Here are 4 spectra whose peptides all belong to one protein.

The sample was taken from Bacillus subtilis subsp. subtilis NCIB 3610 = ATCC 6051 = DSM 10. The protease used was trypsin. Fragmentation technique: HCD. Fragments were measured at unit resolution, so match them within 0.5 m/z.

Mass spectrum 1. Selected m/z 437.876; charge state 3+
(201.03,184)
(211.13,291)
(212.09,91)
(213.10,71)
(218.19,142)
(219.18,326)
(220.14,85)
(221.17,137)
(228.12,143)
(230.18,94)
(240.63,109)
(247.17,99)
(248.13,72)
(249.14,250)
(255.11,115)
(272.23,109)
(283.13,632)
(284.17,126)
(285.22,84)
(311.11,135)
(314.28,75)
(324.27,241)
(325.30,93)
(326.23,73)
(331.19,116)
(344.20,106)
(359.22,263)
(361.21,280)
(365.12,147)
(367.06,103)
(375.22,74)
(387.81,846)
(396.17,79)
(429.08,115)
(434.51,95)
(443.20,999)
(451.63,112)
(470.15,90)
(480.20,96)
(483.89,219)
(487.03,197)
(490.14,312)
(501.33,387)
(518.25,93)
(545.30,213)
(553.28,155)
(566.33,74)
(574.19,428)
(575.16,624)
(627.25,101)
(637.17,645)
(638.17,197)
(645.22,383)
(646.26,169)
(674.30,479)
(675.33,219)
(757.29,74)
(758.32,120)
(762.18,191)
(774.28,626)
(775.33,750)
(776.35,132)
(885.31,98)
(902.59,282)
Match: YFVQHFEGER (prob. 0.99)
Fragment annotation:
  283.13 a2+
  311.11 b2+
  361.21 y3+
  387.81 y6++
  451.63 y7++
  490.14 y4+
  501.33 y8++
  575.16 y9++
  637.17 y5+
  638.17 y5+ isotope
  757.29 y6-NH3+
  774.28 y6+

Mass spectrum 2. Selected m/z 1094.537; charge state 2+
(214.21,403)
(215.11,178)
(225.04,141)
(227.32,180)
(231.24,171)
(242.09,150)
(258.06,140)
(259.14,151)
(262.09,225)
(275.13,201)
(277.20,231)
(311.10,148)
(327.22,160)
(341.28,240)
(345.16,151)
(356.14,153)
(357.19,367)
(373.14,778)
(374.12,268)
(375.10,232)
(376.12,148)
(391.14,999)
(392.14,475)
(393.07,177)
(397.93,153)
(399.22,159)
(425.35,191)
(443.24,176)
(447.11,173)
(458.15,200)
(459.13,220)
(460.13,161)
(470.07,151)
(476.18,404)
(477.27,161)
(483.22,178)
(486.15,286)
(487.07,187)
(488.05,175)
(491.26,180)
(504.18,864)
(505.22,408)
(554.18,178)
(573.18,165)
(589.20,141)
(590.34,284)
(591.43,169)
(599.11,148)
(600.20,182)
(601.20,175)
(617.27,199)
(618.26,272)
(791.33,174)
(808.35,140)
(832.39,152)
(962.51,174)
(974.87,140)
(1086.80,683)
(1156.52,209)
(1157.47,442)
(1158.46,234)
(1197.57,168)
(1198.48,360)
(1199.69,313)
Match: EFNLILTC[Carbamidomethyl]PYESMVTDKK (prob. 0.99)
Fragment annotation:
  259.14 b2-H2O+
  275.13 y2+
  277.20 b2+
  373.14 b3-H2O+
  391.14 b3+
  486.15 b4-H2O+
  491.26 y4+
  504.18 b4+
  590.34 y5+
  600.20 b5-NH3+
  617.27 b5+
  808.35 y7+
  1197.57 y10+

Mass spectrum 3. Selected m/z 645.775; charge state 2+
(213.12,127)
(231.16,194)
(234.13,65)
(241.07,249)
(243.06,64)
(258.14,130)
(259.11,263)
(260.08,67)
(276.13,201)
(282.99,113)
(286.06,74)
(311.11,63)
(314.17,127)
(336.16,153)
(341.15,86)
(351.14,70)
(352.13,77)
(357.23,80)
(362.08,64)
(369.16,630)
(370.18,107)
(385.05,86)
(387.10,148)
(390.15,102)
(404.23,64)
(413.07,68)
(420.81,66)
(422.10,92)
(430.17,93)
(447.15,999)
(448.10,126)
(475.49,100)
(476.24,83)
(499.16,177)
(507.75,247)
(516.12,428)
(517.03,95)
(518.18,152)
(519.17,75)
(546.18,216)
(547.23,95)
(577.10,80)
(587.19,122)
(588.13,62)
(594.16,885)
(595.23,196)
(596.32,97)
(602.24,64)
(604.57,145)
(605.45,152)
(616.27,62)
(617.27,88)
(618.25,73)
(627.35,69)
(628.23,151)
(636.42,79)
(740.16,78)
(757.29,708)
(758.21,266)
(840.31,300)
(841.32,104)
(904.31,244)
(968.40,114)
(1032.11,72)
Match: EEQM[Oxidation]YFGNTR (prob. 0.99)
Fragment annotation:
  231.16 a2+
  241.07 b2-H2O+
  258.14 y2-H2O+
  259.11 b2+ or y2-NH3+
  276.13 y2+
  369.16 b3-H2O+
  370.18 b3-H2O+ isotope
  387.10 b3+
  390.15 y3+
  430.17 y4-NH3+
  447.15 y4+
  448.10 y4+ isotope
  516.12 b4-H2O+
  594.16 y5+
  595.23 y5+ isotope
  757.29 y6+
  758.21 y6+ isotope
  904.31 y7+

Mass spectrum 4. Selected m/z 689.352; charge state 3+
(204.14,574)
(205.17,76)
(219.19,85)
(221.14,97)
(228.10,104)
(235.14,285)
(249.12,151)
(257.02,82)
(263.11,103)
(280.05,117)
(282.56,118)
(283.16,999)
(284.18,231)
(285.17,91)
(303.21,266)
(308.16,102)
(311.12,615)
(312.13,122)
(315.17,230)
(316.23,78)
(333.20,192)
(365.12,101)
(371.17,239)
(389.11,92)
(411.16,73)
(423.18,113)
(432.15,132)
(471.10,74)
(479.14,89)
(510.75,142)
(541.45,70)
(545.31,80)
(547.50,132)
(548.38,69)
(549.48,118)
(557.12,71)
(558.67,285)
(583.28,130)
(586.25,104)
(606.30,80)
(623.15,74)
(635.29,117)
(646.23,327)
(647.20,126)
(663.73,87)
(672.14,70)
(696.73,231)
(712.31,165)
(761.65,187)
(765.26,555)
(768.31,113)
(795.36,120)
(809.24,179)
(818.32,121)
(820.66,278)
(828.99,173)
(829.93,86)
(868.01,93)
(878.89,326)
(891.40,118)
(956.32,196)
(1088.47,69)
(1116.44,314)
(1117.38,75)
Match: YFVQHFEGEREVIVEGK (prob. 0.99)
Fragment annotation:
  204.14 y2+
  283.16 a2+
  311.12 b2+
  315.17 y3-H2O+
  333.20 y3+
  432.15 y4+
  545.31 y5+
  558.67 y10++
  586.25 y15+++
  623.15 y11++
  696.73 y12++
  712.31 b11++
  761.65 b12++
  765.26 y13++
  818.32 b13++
  828.99 y14++
  878.89 y15++

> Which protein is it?
Actin-like segregation protein (alfA, S5DTP8).

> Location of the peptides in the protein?
EEQMYFGNTR (69-78), EFNLILTCPYESMVTDKK (103-120), YFVQHFEGER (121-130), YFVQHFEGEREVIVEGK (121-137).

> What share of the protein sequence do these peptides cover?
45 out of 275 residues (16%).